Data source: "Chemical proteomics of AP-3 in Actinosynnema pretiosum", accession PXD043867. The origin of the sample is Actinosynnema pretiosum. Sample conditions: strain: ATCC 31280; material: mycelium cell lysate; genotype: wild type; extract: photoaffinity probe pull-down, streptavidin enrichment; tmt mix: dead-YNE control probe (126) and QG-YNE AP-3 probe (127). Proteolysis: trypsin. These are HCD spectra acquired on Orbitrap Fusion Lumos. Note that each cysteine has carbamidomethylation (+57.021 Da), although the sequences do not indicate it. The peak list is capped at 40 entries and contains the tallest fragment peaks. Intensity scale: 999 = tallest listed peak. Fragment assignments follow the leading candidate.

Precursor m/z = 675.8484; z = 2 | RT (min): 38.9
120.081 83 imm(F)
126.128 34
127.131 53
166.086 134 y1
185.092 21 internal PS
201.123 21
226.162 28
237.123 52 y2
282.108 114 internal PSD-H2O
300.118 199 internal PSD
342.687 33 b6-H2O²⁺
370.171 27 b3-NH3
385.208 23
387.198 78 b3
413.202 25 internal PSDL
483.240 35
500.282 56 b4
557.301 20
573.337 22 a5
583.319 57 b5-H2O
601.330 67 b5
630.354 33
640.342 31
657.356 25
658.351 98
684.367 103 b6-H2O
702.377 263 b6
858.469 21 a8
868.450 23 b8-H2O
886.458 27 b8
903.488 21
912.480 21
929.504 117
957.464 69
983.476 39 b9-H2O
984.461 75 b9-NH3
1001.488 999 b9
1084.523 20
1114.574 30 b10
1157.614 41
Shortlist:
- RTEITTPSDLAF	secure, 99%
Elemental formula: C59H95N15O21
Monoisotopic mass: 1349.6827 Da
Precursor error: -0.3 ppm
Cleavage: one end was not made by the enzyme